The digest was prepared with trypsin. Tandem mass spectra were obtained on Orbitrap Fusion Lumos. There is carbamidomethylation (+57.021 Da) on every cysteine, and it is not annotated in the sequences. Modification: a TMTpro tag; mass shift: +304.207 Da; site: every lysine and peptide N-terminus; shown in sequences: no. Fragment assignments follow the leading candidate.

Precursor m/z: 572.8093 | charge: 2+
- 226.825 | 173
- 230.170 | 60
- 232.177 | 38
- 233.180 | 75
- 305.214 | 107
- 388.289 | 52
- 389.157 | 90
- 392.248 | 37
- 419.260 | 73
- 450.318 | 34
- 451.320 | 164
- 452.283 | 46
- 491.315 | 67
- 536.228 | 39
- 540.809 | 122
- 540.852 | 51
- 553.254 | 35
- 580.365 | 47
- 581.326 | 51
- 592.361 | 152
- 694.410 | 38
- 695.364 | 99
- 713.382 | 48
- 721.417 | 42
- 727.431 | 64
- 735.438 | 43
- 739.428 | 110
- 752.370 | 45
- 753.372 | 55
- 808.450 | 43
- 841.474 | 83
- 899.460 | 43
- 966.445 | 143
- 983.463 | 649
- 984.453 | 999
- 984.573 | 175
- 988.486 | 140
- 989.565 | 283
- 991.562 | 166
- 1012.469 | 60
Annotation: 305.21: tag ion, 389.16: y3-NH3, 392.25: b1, 491.32: b2, 536.23: y4-NH3, 553.25: y4, 592.36: b3, 721.42: b4-H2O, 739.43: b4, 753.37: y6, 899.46: b5
Peptide matches: {"SVTFCAR": "90%"}
Elemental formula: C43[13C]7H82N12[15N]2O14S; Calculated mass: 1143.6031 Da; Intensity explained: 16%; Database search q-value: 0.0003; Observed mass: 1143.604 Da; Order not shown by the fragments: A6-R7